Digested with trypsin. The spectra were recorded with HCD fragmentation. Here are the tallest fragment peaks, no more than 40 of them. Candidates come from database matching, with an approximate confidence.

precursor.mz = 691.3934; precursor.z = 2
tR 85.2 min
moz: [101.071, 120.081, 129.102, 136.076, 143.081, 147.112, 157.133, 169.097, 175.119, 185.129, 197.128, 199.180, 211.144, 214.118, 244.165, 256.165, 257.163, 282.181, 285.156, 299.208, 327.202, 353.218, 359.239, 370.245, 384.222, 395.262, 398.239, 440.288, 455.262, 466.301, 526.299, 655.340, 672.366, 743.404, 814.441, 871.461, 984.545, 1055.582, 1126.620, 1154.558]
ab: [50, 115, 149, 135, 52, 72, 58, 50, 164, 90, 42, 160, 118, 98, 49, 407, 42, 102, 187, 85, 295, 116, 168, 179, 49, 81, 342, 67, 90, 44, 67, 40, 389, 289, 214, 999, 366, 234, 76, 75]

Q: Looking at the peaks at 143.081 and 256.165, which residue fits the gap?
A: Between the peaks lies a gap of 113.084, matching leucine or isoleucine (L/I), for which the residue mass is 113.084.

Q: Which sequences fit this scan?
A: AALAALGAAPTDALR
Conf.: confident, 99%

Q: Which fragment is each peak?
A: y1 175.119, y3 359.239, y6 672.366, y7 743.404, y8 814.441, y9 871.461, y10 984.545, y11 1055.582, y12 1126.620, b2 143.081, b3 256.165, b4 327.202, b5 398.239, y6-17 655.340, a4 299.208, a5 370.245, internal AL-28 157.133, internal AP 169.097, internal AL 185.129